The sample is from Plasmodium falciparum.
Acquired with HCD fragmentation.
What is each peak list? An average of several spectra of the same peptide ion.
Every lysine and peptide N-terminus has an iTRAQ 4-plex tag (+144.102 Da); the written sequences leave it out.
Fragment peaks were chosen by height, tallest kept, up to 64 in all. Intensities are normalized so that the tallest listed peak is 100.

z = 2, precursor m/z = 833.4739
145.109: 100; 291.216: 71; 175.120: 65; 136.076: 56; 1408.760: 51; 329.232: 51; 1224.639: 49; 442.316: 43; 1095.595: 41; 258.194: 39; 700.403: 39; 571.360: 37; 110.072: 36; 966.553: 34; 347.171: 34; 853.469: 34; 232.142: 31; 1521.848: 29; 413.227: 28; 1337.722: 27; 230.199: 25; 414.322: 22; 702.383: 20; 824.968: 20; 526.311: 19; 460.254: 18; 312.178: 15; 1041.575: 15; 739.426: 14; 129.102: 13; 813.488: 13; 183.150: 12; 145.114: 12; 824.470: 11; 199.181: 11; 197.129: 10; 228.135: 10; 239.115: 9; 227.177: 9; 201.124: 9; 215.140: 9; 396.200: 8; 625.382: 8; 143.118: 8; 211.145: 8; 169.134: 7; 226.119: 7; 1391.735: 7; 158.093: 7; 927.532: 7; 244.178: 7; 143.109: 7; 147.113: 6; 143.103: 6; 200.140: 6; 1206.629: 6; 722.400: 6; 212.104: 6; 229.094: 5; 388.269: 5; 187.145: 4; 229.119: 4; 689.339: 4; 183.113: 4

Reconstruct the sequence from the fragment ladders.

Precursor record: m/z 833.4739 | charge 2+ | neutral mass 1664.933 Da.

y series from the C-terminal end, starting value H2O + H+ (19.018):
y1 175.120: +156.102 = R
y2 312.178: +137.058 = H
y3 413.227: +101.049 = T
y4 526.311: +113.084 = L/I
y5 625.382: +99.071 = V
y6 739.426: +114.044 = N
y7 853.469: +114.043 = N
y8 966.553: +113.084 = L/I
y9 1095.595: +129.042 = E
y10 1224.639: +129.044 = E
y11 1337.722: +113.083 = L/I
y12 1408.760: +71.038 = A
Subtract the last y ion from the whole peptide (MH+): 257.18 = L/I with the terminal +144.10

b-ion ladder, read starting at the N-terminus, from a single proton (1.007):
b1 258.194: +257.187 = L/I with the terminal +144.10
b2 329.232: +71.038 = A
b3 442.316: +113.084 = L/I
b4 571.360: +129.044 = E
b5 700.403: +129.043 = E
b6 813.488: +113.085 = L/I
b7 927.532: +114.044 = N
b8 1041.575: +114.043 = N

IALEELNNVITHR is the matched peptide, and its calculated mass is 1664.933 Da. The masses do not tell L from I, so that choice is not read from the ladders.

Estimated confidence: confident
Peaks accounted for:
* 110.07 = H immonium
* 145.11 = whole tag
* 158.09 = y1-NH3
* 175.12 = y1
* 187.15 = internal IT-CO
* 197.13 = internal IT-H2O
* 200.14 = internal LN-CO
* 215.14 = internal IT
* 228.14 = internal LN
* 229.09 = internal NN
* 230.20 = a1
* 239.12 = internal TH
* 258.19 = b1
* 312.18 = y2
* 329.23 = b2
* 396.20 = y3-NH3
* 413.23 = y3
* 414.32 = a3
* 442.32 = b3
* 526.31 = y4
* 571.36 = b4
* 625.38 = y5
* 700.40 = b5
* 722.40 = y6-NH3
* 739.43 = y6
* 813.49 = b6
* 824.47 = p-H2O²⁺
* 824.97 = p-NH3²⁺
* 853.47 = y7
* 927.53 = b7
* 966.55 = y8
* 1041.58 = b8
* 1095.60 = y9
* 1206.63 = y10-H2O
* 1224.64 = y10
* 1337.72 = y11
* 1391.74 = y12-NH3
* 1408.76 = y12